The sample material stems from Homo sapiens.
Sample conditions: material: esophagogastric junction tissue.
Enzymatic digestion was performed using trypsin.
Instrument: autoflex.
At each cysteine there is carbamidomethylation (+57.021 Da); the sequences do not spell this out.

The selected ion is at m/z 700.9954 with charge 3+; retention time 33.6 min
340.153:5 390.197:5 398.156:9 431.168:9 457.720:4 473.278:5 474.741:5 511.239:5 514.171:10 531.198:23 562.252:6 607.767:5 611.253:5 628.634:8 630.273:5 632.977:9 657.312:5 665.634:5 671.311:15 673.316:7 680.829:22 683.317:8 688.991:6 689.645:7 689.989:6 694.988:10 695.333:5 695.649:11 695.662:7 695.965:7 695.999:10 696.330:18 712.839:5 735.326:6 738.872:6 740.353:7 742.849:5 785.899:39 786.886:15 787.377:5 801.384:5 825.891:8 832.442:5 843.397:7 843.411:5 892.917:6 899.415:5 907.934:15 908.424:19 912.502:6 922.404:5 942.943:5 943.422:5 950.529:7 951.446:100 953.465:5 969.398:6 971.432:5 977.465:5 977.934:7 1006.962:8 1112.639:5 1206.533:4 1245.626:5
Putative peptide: AQSEDPLPELHEDLHNEK
Confidence: highly likely, 90%
Mods: none; Elemental formula: C89H137N25O34; Calculated monoisotopic mass: 2099.9760 Da; Intensity explained: 49%; Bond coverage: 8 of 17; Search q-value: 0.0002; Protein match: Nesprin-2 (SYNE2, Q8WXH0); Protein positions: 5831-5848; Organism: Homo sapiens
Peak assignments:
340.153 5 unassigned
390.197 5 y3
398.156 9 unassigned
431.168 9 unassigned
457.720 4 unassigned
473.278 5 unassigned
474.741 5 unassigned
511.239 5 y8(2+)
514.171 10 b5-NH3
531.198 23 b5
562.252 6 unassigned
607.767 5 unassigned
611.253 5 unassigned
628.634 8 unassigned
630.273 5 unassigned
632.977 9 unassigned
657.312 5 unassigned
665.634 5 unassigned
671.311 15 unassigned
673.316 7 unassigned
680.829 22 y11(2+)
683.317 8 unassigned
688.991 6 unassigned
689.645 7 unassigned
689.989 6 unassigned
694.988 10 p-H2O(3+)
695.333 5 p-NH3(3+)
695.649 11 unassigned
695.662 7 p-NH3(3+) isotope
695.965 7 unassigned
695.999 10 p-NH3(3+) 2nd isotope
696.330 18 p-NH3(3+) 3rd isotope
712.839 5 unassigned
735.326 6 unassigned
738.872 6 unassigned
740.353 7 unassigned
742.849 5 unassigned
785.899 39 y13(2+)
786.886 15 unassigned
787.377 5 unassigned
801.384 5 unassigned
825.891 8 unassigned
832.442 5 unassigned
843.397 7 unassigned
843.411 5 y14(2+)
892.917 6 unassigned
899.415 5 y15-NH3(2+)
907.934 15 y15(2+)
908.424 19 unassigned
912.502 6 unassigned
922.404 5 unassigned
942.943 5 y16-NH3(2+)
943.422 5 unassigned
950.529 7 unassigned
951.446 100 y16(2+)
953.465 5 unassigned
969.398 6 unassigned
971.432 5 unassigned
977.465 5 unassigned
977.934 7 b17(2+)
1006.962 8 y17-NH3(2+)
1112.639 5 unassigned
1206.533 4 unassigned
1245.626 5 unassigned